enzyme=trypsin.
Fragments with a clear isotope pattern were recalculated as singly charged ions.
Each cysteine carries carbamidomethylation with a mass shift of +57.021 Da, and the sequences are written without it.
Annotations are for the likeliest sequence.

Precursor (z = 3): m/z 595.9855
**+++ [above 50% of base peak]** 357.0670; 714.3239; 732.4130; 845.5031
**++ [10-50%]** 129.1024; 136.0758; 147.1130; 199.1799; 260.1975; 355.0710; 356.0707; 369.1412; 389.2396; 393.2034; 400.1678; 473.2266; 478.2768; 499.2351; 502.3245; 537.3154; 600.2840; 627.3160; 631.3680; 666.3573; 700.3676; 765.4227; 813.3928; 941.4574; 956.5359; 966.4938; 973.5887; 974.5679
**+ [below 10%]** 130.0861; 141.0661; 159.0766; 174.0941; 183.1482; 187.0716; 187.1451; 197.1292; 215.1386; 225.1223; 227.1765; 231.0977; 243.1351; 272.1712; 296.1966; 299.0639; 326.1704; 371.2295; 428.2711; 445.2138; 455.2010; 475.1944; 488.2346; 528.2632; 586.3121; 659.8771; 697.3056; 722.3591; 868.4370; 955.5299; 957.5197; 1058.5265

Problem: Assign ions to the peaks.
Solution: 147.1130 is y1, 260.1975 is y2, 389.2396 is y3, 502.3245 is y4, 631.3680 is y5, 732.4130 is y6, 845.5031 is y7, 187.0716 is b2, 600.2840 is b6, 714.3239 is b7, 813.3928 is b8, 941.4574 is b9, 129.1024 is y1-H2O, 130.0861 is y1-NH3, 371.2295 is y3-H2O, 956.5359 is y8-NH3, 478.2768 is y8-H2O++, 159.0766 is a2, 187.1451 is int LT-CO, 197.1292 is int LT-H2O, 215.1386 is int LT, 225.1223 is int EI-H2O, 231.0977 is int TE, 243.1351 is int EI, 400.1678 is int PGMN, 473.2266 is int TEIE, 499.2351 is int PGMNV

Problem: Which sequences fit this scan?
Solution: {"GEKPGMNVQLTEIEIK": "almost certain"}

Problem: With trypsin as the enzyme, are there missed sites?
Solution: No missed cleavages.

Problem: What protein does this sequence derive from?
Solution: Serine/threonine-protein phosphatase (LOC118274918, A0A9R0DCY4, Spodoptera frugiperda), residues 23 to 38 (not unique: other genes encoding it, 3).

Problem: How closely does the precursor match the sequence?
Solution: m/z calculated: 595.9854. Resulting error: +0.2 ppm.